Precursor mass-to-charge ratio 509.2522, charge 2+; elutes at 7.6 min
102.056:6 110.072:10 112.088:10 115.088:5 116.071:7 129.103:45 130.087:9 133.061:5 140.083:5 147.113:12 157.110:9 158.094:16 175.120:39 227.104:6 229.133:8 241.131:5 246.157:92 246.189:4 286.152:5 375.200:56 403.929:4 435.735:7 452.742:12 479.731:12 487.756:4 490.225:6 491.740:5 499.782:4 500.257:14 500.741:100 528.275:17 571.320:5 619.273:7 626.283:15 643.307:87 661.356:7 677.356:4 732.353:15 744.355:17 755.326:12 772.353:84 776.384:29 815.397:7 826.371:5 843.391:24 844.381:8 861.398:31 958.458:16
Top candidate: RELEDEAR
Confidence: very strong, 99%
Not ruled out: none
PTMs: none | Theoretical neutral mass: 1016.4887 Da | Precursor error: +1.1 ppm | Share of listed intensity explained: 74% | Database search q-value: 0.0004
Matched peaks:
imm(E) 102.056
imm(R-NH3) 112.088
y1-H2O 157.110
y1-NH3 158.094
y1 175.120
y2-NH3 229.133
y2 246.157
b2 286.152
y3 375.200
y4 490.225
precursor-NH3++ 500.741
b4 528.275
y5 619.273
b5-NH3 626.283
b5 643.307
y6 732.353
a6 744.355
b6-NH3 755.326
b6 772.353
a7 815.397
b7-NH3 826.371
b7 843.391
y7-NH3 844.381
y7 861.398

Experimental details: The material is from Desulfofundulus sp. TPOSR. Recorded for this sample: strain: TPOSR (DSM 110707); genome: GCF_011393055.1; material: cells; time: mid-exponential phase. The peptides come from proteins digested with trypsin. Instrument: Orbitrap Exploris 480, HCD.